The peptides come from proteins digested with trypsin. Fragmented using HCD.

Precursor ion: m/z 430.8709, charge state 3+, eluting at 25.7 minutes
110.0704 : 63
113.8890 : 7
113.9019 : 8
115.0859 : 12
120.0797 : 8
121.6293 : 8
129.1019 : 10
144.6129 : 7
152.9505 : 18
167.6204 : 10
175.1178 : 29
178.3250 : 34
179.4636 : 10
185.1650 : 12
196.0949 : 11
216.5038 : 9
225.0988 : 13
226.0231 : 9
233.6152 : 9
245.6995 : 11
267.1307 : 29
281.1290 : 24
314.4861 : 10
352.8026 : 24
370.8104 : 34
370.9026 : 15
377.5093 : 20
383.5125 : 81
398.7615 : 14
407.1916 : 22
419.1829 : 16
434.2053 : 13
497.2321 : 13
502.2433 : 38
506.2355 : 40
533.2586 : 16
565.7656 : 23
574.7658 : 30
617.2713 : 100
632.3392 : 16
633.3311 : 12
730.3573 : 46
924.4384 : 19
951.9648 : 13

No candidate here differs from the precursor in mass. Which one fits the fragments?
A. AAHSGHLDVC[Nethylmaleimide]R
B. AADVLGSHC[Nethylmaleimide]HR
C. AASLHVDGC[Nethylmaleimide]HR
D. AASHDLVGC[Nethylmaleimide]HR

It is A, AAHSGHLDVC[Nethylmaleimide]R. The number of matched b and y ions is 9 for A, 2 for B, 2 for C and 3 for D.

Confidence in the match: 99%
Fragment matches:
- 175.1178: y1+
- 502.2433: y3+
- 617.2713: y4+
- 730.3573: y5+
- 434.2053: y6++
- 924.4384: y7+
- 506.2355: y8++
- 574.7658: y9++
- 383.5125: y9+++
- 407.1916: y10+++
- 281.1290: b6++
- 497.2321: y8-H2O++
- 565.7656: y9-H2O++
- 115.0859: a2+
- 225.0988: int. HS
- 110.0704: immonium H